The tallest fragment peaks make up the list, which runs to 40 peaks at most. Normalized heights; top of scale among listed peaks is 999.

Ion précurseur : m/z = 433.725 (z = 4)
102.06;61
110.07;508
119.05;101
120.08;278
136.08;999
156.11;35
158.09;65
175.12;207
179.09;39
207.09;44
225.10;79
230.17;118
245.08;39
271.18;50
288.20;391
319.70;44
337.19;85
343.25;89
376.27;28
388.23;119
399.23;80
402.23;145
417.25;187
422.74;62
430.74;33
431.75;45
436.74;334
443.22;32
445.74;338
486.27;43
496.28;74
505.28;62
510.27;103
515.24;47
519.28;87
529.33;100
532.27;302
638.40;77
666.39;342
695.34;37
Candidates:
* [TMT6plex]-IWHHSFYN[Deamidated]ELR [near certain, 99%]
Elemental formula: C79[13C]4H115N20[15N]O20 | Calculated monoisotopic mass: 1730.8732 Da | Share of listed intensity explained: 86% | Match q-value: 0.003 | From protein: Skeletal muscle actin 1 (ActSK1, A0A0B5J9E4)
Labelled peaks: [(102.06, "imm. E"), (110.07, "imm. H"), (120.08, "imm. F"), (136.08, "imm. Y"), (158.09, "y1-NH3+"), (175.12, "y1+"), (207.09, "int(HS-H2O)"), (225.10, "int(HS)"), (230.17, "intact tag"), (245.08, "int(N[Deamidated]E)"), (271.18, "y2-NH3+"), (288.20, "y2+"), (343.25, "b1+"), (399.23, "y3-H2O+"), (402.23, "b4++"), (417.25, "y3+"), (436.74, "b5-H2O++"), (445.74, "b5++"), (510.27, "b6-H2O++"), (515.24, "y4-NH3+"), (519.28, "b6++"), (529.33, "b2+"), (532.27, "y4+"), (638.40, "a3+"), (666.39, "b3+"), (695.34, "y5+")]

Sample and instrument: Taxonomy: Eriocheir sinensis. Experimental condition: material: androgenic gland. The proteins underwent trypsin digestion. Instrument = Q Exactive HF; fragmentation = HCD.